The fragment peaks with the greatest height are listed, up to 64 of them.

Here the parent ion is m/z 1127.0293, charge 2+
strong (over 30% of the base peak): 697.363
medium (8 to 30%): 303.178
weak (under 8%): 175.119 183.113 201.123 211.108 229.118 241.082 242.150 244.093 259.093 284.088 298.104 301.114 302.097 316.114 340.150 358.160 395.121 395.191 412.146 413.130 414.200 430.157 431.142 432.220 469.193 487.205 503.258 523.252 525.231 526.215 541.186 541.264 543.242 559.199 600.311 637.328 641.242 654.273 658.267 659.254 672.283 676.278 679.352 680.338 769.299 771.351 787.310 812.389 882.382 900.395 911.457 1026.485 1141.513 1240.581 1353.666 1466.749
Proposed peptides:
  EVEEGDQIIVDDVDPPAEQR, 0.99
PTMs: none
Formula: C94H149N25O39
Error: -0.2 ppm
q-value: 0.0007
Precursor neutral mass: 2252.044 Da
Stretches of unproven order: E1-V2, G5-D6
Peak labels:
  175.119 y1
  201.123 a2
  211.108 b2-H2O
  229.118 b2
  241.082 int EE-H2O
  242.150 int QI
  244.093 int DQ
  259.093 int EE
  284.088 int EGD-H2O
  298.104 int EEG-H2O
  301.114 int GDQ
  302.097 int EGD
  303.178 y2
  316.114 int EEG
  340.150 b3-H2O
  358.160 b3
  395.191 int PPAE
  414.200 int GDQI
  430.157 int EGDQ
  431.142 int EEGD
  432.220 y3
  469.193 b4-H2O
  487.205 b4
  503.258 y4
  523.252 int PPAEQ
  526.215 b5-H2O
  600.311 y5
  641.242 b6-H2O
  659.254 b6
  679.352 y6-H2O
  680.338 y6-NH3
  697.363 y6
  769.299 b7-H2O
  787.310 b7
  812.389 y7
  882.382 b8-H2O
  900.395 b8
  911.457 y8
  1026.485 y9
  1141.513 y10
  1240.581 y11
  1353.666 y12
  1466.749 y13

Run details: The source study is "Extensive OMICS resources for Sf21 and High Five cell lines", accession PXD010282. Organisms in this study: Spodoptera frugiperda and Trichoplusia ni. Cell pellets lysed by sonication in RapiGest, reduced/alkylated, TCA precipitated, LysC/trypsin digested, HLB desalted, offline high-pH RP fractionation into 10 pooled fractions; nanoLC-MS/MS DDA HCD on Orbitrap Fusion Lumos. Cleaved with trypsin. Note that fragments of known charge are reported as if singly charged.